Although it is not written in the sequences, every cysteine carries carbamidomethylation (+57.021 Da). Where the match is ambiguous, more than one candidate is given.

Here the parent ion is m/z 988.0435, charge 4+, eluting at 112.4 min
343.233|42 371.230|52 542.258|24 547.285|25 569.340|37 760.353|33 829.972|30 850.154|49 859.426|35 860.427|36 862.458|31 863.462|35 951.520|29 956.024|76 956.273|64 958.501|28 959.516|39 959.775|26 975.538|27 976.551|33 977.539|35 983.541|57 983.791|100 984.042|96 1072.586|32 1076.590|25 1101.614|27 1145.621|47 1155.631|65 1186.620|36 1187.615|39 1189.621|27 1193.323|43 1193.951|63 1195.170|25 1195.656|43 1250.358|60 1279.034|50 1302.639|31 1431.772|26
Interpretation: ISGLIYEETRGVLKVFLEN[Deamidated]VIRDAVTYTEHAKRK (confidence 50%); ISGLIYEETRGVLKVFLENVIRDAVTYTEHAKRK isolated at M+1 (confidence 10%)
Either deamidation, or the instrument picked a heavier isotope.
Fragment assignments, taking the likeliest candidate:
343.233|42 [?] 371.230|52 [b4] 542.258|24 [?] 547.285|25 [?] 569.340|37 [?] 760.353|33 [?] 829.972|30 [b15^2] 850.154|49 [?] 859.426|35 [?] 860.427|36 [?] 862.458|31 [?] 863.462|35 [?] 951.520|29 [y16^2] 956.024|76 [?] 956.273|64 [?] 958.501|28 [?] 959.516|39 [?] 959.775|26 [y33^4] 975.538|27 [?] 976.551|33 [?] 977.539|35 [?] 983.541|57 [parent-H2O^4] 983.791|100 [parent-NH3^4] 984.042|96 [parent-NH3^4 iso1] 1072.586|32 [y18^2] 1076.590|25 [?] 1101.614|27 [y28^3] 1145.621|47 [?] 1155.631|65 [?] 1186.620|36 [y20-H2O^2] 1187.615|39 [?] 1189.621|27 [?] 1193.323|43 [?] 1193.951|63 [?] 1195.170|25 [?] 1195.656|43 [y20^2] 1250.358|60 [y32^3] 1279.034|50 [?] 1302.639|31 [?] 1431.772|26 [b13]

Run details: The sample was prepared from Homo sapiens. The sample: material: lung tissue; clinical group: adjacent non-malignant lung tissue; method: nanoLC-MS/MS, Q Exactive Plus, data-dependent, label-free. Digest: trypsin. Fragmented by HCD.